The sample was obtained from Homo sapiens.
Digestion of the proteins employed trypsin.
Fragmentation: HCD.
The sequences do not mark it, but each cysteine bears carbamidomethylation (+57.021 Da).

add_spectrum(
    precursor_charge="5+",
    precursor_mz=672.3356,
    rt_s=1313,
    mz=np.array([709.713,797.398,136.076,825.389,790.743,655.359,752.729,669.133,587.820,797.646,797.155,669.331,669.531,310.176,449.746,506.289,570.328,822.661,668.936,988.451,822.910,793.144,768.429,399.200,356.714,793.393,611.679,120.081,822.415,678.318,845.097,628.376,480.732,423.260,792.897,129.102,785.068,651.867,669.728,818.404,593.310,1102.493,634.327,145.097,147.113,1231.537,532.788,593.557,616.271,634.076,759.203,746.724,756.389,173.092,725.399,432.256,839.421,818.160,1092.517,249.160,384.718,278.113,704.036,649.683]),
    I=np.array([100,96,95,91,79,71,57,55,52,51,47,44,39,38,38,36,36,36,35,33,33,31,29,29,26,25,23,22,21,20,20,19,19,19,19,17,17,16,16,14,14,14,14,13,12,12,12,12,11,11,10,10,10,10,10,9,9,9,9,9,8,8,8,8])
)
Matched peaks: imm. F = 120.081; imm. Y = 136.076; a2 = 145.097; b2 = 173.092; internal YN = 278.113; y6 2+ = 356.714; y8 2+ = 449.746; y9 2+ = 506.289; y10 2+ = 587.820; y15 3+ = 611.679; b10 2+ = 616.271; y11 2+ = 651.867; y16 3+ = 655.359; parent-NH3 5+ = 668.936; parent-NH3 5+ M+1 = 669.133; parent-NH3 5+ M+2 = 669.331; parent-NH3 5+ M+3 = 669.531; b6 = 678.318; y17 3+ = 709.713; y12 2+ = 725.399; y18 3+ = 752.729; y19 3+ = 790.743; a7 = 797.398; b7 = 825.389; y20 3+ = 845.097; b8 = 988.451; b17 2+ = 1092.517; b9 = 1102.493; b10 = 1231.537
First choice: ATYREGFYNEYMQRVFKYLGEQGVRPR
Conf.: confident
Modifications: none
Monoisotopic mass: 3356.6513 Da
Error: -2.9 ppm
Bonds covered: 14 of 26
Protein match: Phosphoethanolamine/phosphocholine phosphatase (PHOSPHO1, Q8TCT1)
Taxon: Homo sapiens
Neutral mass: 3356.642 Da
Residues the ladder does not order: A1-T2, Y3-G6, Q13-V15, G20-E21, Q22-R27